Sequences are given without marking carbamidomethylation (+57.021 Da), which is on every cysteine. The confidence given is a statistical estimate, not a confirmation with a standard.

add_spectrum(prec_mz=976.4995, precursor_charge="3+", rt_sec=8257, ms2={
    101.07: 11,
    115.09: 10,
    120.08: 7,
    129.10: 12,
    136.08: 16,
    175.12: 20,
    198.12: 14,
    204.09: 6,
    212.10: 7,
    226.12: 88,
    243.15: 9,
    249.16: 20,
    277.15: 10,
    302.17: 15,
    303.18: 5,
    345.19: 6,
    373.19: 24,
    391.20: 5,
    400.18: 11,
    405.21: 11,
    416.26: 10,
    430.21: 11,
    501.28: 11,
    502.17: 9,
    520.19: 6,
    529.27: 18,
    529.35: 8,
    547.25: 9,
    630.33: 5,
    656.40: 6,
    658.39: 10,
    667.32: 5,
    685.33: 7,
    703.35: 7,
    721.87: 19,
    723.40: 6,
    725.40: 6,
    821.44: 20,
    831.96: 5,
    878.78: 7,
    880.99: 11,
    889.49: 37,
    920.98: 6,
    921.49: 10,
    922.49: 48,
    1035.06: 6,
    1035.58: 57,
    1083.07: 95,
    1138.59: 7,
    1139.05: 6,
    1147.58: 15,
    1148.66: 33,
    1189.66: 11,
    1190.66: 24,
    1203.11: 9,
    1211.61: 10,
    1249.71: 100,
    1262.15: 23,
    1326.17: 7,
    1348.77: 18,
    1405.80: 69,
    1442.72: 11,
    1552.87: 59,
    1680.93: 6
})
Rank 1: YIQTQEPGGLAVIDWEEWRPVWVR (90%)
Calculated mass: 2926.4766 Da
Precursor error: +0.0 ppm
Cleavages seen: 9 of 23
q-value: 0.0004
From protein: Hyaluronidase-2 (Hyal2, O35632)
Residues: 120-143
Taxon: Mus musculus
Stretches of unproven order: Y1-I2, P7-L10, A11-D14, W15-R19, P20-V23
Identified fragments: 101.07 is imm(Q) | 136.08 is imm(Y) | 175.12 is y1 | 212.10 is int(PGG) | 249.16 is a2 | 277.15 is b2 | 405.21 is b3 | 656.40 is y5 | 721.87 is y10^2 | 920.98 is y14^2 | 1083.07 is y18^2 | 1138.59 is y19-H2O^2 | 1147.58 is y19^2 | 1203.11 is y20-NH3^2 | 1211.61 is y20^2 | 1262.15 is y21^2 | 1326.17 is y22^2 | 1442.72 is y10

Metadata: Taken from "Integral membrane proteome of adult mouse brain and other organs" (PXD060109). Sample: Mus musculus. Digestion of the proteins employed trypsin.